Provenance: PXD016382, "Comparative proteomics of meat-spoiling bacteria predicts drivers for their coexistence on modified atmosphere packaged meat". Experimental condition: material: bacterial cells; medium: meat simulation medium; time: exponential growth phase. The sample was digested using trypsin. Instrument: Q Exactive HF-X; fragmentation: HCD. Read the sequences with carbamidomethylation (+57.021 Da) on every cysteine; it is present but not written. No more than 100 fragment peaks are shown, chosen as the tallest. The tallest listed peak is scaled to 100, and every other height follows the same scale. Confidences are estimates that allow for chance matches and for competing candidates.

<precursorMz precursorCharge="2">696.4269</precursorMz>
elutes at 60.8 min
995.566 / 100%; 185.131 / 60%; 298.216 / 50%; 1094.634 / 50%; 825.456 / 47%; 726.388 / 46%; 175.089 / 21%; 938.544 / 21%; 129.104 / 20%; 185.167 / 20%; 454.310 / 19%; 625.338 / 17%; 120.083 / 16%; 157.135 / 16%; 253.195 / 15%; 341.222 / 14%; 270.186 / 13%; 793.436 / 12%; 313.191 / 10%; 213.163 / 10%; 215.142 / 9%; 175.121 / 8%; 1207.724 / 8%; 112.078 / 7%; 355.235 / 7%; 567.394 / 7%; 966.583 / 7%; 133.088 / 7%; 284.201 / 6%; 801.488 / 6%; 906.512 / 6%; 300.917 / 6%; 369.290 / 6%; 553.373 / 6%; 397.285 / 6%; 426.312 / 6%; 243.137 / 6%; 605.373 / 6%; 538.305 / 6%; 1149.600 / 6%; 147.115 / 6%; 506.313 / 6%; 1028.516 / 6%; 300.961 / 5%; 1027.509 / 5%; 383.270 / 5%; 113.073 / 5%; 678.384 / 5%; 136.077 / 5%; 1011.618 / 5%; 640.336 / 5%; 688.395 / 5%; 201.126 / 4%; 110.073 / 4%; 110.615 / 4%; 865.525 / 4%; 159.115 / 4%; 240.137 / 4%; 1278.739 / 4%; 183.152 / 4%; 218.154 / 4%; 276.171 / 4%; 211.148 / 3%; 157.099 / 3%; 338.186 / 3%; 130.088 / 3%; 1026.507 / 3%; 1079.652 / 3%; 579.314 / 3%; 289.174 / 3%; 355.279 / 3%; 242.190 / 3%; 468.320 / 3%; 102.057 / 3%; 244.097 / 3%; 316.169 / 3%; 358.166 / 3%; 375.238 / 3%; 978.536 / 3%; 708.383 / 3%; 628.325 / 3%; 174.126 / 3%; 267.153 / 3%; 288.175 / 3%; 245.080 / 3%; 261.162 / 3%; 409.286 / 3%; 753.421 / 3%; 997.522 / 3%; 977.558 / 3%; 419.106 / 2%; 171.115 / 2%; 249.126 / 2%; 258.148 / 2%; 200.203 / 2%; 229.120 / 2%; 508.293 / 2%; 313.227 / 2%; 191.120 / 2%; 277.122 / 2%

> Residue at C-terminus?
Arginine, i.e. R.

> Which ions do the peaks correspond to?
175.12: y1
276.17: y2
375.24: y3
538.31: y4
625.34: y5
726.39: y6
825.46: y7
938.54: y8
995.57: y9
1094.63: y10
1207.72: y11
185.13: b2
298.22: b3
397.29: b4
454.31: b5
567.39: b6
708.38: y6-H2O
977.56: y9-H2O
978.54: y9-NH3
157.14: a2
369.29: a4
426.31: a5
129.10: int. VG-CO
157.10: int. VG
171.12: int. GL
185.17: int. IV-CO
201.13: int. VT
213.16: int. IV
270.19: int. IVG
284.20: int. AIV
341.22: int. AIVG
383.27: int. IVGL
136.08: imm(Y)

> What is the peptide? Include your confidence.
1) IAIVGLVTSYVTR | very strong

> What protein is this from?
Metallophosphoesterase (RAK27_02670, A0AAW9JPP7, Carnobacterium maltaromaticum), residues 141 to 153.

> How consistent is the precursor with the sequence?
The calculated m/z comes out at 696.4165, for an error of +15.0 ppm.